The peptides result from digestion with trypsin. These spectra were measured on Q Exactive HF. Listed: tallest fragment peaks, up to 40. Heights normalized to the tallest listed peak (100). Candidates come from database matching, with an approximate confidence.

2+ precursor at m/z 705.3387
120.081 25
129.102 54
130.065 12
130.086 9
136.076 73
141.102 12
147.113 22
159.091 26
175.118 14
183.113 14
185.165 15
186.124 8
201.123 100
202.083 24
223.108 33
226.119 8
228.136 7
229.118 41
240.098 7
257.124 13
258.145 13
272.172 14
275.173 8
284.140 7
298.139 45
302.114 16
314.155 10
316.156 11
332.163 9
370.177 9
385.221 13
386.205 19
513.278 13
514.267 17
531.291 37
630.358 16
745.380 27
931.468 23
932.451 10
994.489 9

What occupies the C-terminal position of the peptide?
It is lysine (K).

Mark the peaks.
147.113 = y1 +K; 275.173 = y2 +Q; 531.291 = y4 +QQ; 630.358 = y5 +V; 745.380 = y6 +D; 931.468 = y7 +W; 229.118 = b2 +DL; 316.156 = b3 +S; 129.102 = y1-18; 130.086 = y1-17; 258.145 = y2-17; 385.221 = y3-18; 386.205 = y3-17; 513.278 = y4-18; 514.267 = y4-17; 298.139 = b3-18; 201.123 = a2; 228.136 = internal VQ; 257.124 = internal QQ; 302.114 = internal WD; 136.076 = imm. Y; 159.091 = imm. W

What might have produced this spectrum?
1) DLSYWDVQQQK, 99%

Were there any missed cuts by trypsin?
None were missed.